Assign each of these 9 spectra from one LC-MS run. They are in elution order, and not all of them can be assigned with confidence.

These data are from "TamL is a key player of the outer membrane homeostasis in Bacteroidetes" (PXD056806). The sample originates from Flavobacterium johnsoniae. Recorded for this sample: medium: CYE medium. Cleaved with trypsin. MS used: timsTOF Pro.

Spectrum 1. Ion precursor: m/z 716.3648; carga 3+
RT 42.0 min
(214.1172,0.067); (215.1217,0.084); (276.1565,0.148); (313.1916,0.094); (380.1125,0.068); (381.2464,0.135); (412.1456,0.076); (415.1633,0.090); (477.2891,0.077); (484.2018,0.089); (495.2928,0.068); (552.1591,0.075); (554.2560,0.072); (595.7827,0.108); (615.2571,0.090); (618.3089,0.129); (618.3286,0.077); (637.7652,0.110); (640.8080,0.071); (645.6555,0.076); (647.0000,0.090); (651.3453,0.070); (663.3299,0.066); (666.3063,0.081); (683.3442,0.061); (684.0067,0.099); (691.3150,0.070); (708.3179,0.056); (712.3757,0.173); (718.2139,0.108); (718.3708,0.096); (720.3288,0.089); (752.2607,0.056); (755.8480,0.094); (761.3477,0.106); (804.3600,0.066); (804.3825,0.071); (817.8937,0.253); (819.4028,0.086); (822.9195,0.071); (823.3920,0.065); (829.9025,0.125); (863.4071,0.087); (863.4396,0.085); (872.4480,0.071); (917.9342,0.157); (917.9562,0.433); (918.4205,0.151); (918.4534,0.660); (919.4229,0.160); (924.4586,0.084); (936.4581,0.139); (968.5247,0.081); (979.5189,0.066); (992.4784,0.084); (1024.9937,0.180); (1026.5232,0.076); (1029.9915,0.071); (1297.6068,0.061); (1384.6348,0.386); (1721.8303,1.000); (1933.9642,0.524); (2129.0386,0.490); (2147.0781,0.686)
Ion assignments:
mz,ion
276.1565,y2 +EK
618.3089,y5 +NVE
804.3825,y7 +AD
918.4205,y8 +N
1297.6068,y11 +EHI
1384.6348,y12 +S
761.3477,y13 2+ +H
817.8937,y14 2+ +I
1721.8303,y15 +S
917.9562,y16 2+ +I
1933.9642,y17 +V
683.3442,y18 3+ +N
214.1172,b2 +VN
313.1916,b3 +V
979.5189,b9
936.4581,b17 2+
495.2928,b5-H2O
863.4396,b16-NH3 2+
992.4784,b18-NH3 2+
2147.0781,precursor
918.4534,y16 2+ isotope
919.4229,y8 isotope
Possible identities: {"VNVISIHSEHINADNVEEK": "high, 99%"}
Mass error: +3.3 ppm
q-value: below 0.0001
Organism: Flavobacterium johnsoniae

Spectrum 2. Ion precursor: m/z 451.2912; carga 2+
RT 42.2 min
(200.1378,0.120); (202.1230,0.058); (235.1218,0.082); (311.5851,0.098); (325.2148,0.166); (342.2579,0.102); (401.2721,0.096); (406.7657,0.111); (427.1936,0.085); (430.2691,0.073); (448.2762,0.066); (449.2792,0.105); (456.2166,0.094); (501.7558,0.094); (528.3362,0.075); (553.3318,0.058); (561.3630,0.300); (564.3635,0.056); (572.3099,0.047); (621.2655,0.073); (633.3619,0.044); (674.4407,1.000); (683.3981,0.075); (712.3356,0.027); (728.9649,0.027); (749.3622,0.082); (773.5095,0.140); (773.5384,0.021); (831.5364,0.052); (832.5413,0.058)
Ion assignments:
mz,ion
561.3630,y5
674.4407,y6 +I
773.5095,y7 +V
200.1378,a2
Possible identities: {"QVITLLSK": "fairly high, 90%"}
Mass error: +3.8 ppm
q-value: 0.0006
Organism: Flavobacterium johnsoniae

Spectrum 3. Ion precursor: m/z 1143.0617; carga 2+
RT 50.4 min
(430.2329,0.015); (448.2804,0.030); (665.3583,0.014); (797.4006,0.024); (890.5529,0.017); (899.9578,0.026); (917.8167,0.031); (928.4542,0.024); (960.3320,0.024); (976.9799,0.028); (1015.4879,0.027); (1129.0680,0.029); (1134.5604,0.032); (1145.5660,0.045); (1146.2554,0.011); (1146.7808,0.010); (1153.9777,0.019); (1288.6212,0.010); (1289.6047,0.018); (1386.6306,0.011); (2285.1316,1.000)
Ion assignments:
mz,ion
448.2804,y4
1288.6212,y12
899.9578,y17 2+
928.4542,y18 2+ +G
430.2329,b4
797.4006,b8
1134.5604,precursor-NH3 2+
2285.1316,precursor
Possible identities: {"NTTIGPNVSIGNGC[Carbamidomethyl]HVTDSTIK": "low, 60%"}

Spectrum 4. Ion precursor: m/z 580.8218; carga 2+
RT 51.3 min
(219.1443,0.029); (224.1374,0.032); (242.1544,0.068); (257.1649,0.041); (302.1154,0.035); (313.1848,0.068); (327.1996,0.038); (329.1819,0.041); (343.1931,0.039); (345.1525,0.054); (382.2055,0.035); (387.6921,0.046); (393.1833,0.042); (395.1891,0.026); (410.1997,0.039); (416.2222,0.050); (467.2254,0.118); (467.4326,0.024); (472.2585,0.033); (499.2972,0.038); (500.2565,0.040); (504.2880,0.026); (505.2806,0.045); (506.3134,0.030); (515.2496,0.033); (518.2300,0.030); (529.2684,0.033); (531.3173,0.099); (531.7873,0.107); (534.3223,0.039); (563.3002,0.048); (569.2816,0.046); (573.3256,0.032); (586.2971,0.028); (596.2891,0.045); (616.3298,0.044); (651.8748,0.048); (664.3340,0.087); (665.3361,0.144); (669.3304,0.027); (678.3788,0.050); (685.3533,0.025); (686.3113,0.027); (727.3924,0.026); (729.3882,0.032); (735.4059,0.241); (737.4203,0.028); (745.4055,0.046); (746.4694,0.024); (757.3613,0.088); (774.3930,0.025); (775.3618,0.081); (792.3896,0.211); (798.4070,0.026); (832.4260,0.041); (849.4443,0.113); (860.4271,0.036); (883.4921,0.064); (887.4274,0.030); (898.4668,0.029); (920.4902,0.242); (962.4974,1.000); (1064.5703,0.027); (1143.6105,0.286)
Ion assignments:
mz,ion
393.1833,y3 +DMK
664.3340,y6 +TAV
792.3896,y7 +Q
962.4974,y9 +GL
883.4921,b9
774.3930,y7-H2O
775.3618,y7-NH3
387.6921,y7-H2O 2+
Possible identities: {"VVGLQTAVDMK": "high, 99%"}
Mass error: +1.7 ppm
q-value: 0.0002
Organism: Flavobacterium johnsoniae
Probable co-eluting peptide: QLANGFLAEAK/2 at m/z 581.32, with b3 313.1848, y5 531.3173, y6 678.3788, y7 735.4059, y8 849.4443, y9 920.4902

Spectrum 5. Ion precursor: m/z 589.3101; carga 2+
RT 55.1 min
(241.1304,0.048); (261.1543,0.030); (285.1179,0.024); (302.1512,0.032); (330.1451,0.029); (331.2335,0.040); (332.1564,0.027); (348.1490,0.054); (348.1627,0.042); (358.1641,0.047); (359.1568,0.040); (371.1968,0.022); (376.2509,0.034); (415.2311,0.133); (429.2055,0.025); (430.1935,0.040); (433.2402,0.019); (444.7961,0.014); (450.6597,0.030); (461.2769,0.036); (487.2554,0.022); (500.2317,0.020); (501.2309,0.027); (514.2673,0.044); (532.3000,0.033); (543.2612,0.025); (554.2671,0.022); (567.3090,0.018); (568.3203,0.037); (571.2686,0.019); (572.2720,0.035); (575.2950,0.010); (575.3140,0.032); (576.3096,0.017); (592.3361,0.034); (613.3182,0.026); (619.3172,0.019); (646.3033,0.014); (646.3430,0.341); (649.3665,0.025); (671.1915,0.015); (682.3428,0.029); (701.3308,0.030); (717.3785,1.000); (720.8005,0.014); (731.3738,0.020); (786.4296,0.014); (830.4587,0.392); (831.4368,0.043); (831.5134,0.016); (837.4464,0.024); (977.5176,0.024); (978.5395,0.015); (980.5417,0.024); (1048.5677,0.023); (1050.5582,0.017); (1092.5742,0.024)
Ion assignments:
mz,ion
331.2335,y3 +LAK
575.2950,y5 +DE
646.3430,y6 +A
717.3785,y7 +A
830.4587,y8 +I
977.5176,y9 +F
1048.5677,y10 +A
348.1490,b3 +EAF
330.1451,b3-H2O
514.2673,b5-H2O
Possible identities: {"EAFIAADELAK": "high, 99%"}
Mass error: +2.5 ppm
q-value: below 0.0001

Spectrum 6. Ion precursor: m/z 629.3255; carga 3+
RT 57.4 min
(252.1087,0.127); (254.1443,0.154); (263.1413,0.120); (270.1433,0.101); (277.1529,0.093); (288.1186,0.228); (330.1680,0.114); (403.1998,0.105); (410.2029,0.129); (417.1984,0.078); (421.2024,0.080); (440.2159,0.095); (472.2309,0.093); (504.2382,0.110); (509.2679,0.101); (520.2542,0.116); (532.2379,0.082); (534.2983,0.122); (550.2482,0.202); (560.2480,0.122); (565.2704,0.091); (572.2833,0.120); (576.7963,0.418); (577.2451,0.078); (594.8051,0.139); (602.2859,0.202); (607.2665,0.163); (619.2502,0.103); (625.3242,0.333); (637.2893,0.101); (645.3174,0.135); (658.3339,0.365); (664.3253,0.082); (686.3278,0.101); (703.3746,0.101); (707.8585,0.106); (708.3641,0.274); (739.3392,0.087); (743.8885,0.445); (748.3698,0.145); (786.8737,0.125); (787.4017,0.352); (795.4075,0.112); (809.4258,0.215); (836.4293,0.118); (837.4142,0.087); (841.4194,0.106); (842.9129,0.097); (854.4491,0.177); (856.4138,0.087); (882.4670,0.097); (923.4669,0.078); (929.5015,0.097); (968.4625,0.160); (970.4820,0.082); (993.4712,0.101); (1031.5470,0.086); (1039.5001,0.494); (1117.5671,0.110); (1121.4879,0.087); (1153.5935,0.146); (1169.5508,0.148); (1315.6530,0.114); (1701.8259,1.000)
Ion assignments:
mz,ion
968.4625,y8
1039.5001,y9 +A
520.2542,y9 2+
576.7963,y10 2+ +L
1315.6530,y11 +Y
658.3339,y11 2+
707.8585,y12 2+ +V
1701.8259,y15 +ESA
842.9129,y15-NH3 2+
288.1186,ESA internal
Possible identities: {"ALESAVYLADSYKVNDK": "fairly high, 90%"}
Mass error: +4.1 ppm
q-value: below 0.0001
Organism: Flavobacterium johnsoniae

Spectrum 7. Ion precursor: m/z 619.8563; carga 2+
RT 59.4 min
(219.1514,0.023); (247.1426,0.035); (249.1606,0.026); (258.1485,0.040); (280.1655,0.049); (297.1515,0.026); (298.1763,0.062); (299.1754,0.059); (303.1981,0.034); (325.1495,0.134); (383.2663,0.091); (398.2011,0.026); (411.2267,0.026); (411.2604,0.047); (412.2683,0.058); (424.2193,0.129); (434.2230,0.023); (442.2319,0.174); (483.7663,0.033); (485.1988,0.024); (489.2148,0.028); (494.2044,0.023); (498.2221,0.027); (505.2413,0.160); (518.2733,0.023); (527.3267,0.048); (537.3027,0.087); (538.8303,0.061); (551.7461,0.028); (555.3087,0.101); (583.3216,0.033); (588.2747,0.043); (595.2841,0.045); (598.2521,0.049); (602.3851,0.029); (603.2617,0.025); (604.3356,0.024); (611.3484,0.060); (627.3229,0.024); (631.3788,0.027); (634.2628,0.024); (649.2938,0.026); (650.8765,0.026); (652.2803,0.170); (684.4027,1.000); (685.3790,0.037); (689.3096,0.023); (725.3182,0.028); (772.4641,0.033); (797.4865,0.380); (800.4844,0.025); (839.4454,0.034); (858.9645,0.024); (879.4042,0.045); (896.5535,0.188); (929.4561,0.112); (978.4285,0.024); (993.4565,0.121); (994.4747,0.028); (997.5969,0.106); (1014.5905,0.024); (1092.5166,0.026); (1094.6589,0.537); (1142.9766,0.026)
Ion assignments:
mz,ion
684.4027,y6
797.4865,y7 +I
896.5535,y8 +V
997.5969,y9 +T
1094.6589,y10 +P
442.2319,b5
555.3087,b6 +I
538.8303,y10-H2O 2+
325.1495,b4-H2O
424.2193,b5-H2O
537.3027,b6-H2O
611.3484,precursor-NH3 2+
280.1655,PTV-H2O internal
298.1763,PTV internal
411.2604,PTVI internal
Possible identities: {"GSPTVIPAEVIR": "fairly high, 90%"}
Mass error: -4.0 ppm
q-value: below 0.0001

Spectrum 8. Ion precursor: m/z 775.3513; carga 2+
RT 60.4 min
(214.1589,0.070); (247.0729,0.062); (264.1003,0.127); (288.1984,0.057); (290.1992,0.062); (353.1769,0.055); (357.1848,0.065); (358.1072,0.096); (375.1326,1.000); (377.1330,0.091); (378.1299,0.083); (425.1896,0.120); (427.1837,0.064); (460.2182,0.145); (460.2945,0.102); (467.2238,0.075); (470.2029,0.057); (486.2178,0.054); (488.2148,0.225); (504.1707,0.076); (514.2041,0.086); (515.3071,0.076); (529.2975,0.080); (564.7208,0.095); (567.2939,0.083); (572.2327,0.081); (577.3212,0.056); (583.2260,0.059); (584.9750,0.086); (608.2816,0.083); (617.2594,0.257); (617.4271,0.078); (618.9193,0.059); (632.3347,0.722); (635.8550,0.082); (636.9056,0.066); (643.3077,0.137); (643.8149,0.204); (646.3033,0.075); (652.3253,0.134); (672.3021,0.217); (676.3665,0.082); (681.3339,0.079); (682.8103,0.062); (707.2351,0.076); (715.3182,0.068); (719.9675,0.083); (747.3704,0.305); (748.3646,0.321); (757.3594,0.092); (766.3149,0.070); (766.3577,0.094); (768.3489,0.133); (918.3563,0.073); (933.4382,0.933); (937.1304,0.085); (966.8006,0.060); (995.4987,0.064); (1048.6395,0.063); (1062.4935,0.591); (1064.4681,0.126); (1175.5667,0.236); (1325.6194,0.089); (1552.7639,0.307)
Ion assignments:
mz,ion
288.1984,y2 +LR
460.2945,y4 +TA
632.3347,y6 +GD
747.3704,y7 +D
933.4382,y8 +W
467.2238,y8 2+
1062.4935,y9 +E
1175.5667,y10 +I
652.3253,y11 2+ +Q
247.0729,b2 +MD
375.1326,b3 +Q
488.2148,b4 +I
617.2594,b5 +E
918.3563,b7 +WD
643.3077,y11-H2O 2+
643.8149,y11-NH3 2+
358.1072,b3-NH3
470.2029,b4-H2O
460.2182,a4
766.3577,precursor-H2O 2+
486.2178,DQIE internal
Possible identities: {"MDQIEWDGDTALR": "high, 99%"}
Mass error: +0.1 ppm
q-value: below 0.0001
Organism: Flavobacterium johnsoniae

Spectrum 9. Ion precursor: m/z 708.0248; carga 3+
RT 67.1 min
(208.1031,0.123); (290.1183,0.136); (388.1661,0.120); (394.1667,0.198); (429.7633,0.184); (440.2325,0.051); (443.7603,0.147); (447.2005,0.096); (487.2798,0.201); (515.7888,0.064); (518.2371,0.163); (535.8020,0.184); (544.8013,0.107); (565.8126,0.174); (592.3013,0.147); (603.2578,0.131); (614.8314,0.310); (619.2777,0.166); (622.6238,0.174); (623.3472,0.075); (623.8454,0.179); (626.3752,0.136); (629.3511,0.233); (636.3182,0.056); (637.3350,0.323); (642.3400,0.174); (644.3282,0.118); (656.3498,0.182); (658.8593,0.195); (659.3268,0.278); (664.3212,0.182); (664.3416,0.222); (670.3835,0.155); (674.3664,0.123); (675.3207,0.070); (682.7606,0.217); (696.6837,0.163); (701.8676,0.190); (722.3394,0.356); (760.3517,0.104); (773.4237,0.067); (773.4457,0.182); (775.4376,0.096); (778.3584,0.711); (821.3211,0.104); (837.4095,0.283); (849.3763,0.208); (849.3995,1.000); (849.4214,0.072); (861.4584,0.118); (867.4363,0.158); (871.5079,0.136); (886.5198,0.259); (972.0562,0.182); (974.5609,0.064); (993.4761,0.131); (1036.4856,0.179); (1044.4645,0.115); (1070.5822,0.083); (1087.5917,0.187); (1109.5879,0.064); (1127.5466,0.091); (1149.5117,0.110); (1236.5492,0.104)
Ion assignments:
mz,ion
664.3212,y6
778.3584,y8 +GG
849.3995,y9 +A
518.2371,y10 2+ +W
1149.5117,y11 +N
1236.5492,y12 +S
675.3207,y13 2+ +L
773.4237,b8
886.5198,b9 +L
443.7603,b9 2+
487.2798,b10 2+ +S
1087.5917,b11 +N
637.3350,b12 2+ +W
760.3517,y8-H2O
1070.5822,b11-NH3
664.3416,b13-NH3 2+
Possible identities: {"FGVKGGLNLSNWAGGDVSDTK": "fairly high, 90%"}
Mass error: +1.6 ppm
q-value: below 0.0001
Organism: Flavobacterium johnsoniae